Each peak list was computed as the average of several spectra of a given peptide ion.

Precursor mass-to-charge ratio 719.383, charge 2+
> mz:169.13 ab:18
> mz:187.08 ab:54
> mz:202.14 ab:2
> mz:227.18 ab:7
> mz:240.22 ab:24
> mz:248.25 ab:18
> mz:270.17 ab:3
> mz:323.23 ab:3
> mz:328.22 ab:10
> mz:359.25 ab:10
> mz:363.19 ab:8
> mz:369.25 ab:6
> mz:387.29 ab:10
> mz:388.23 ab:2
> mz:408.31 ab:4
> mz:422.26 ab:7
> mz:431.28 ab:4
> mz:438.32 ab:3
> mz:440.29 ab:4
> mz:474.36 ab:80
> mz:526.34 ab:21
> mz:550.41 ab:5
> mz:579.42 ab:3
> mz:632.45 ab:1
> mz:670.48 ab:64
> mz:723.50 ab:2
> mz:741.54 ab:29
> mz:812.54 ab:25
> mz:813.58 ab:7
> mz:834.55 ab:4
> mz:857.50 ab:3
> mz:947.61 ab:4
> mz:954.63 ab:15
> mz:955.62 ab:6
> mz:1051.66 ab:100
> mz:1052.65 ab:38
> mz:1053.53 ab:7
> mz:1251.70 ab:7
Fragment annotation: {"b2-H2O": 169.13, "b2": 187.08, "b3-H2O": 240.22, "y2": 248.25, "a4 or y3-H2O": 359.25, "b4-H2O": 369.25, "b4": 387.29, "b4 13C": 388.23, "y4": 474.36, "y11²⁺": 526.34, "y6": 670.48, "y7-H2O": 723.50, "y7": 741.54, "y8": 812.54, "y8 13C": 813.58, "b11-NH3": 947.61, "y10": 954.63, "y10 13C": 955.62, "y11": 1051.66, "y11 13C": 1052.65, "y13": 1251.70}
Leading candidate: SVAEPAAAAPVPETK
How sure: 0.99
Formula: C63H104N16O22; Matched intensity: 87%; Backbone bonds with an ion: 8 of 14; Residues the ladder does not order: S1-V2, A3-E4, P10-V11, P12-E13, T14-K15

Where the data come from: Sample origin: Zea mays. These are HCD spectra. Expect fragment mass errors of up to 0.5 m/z.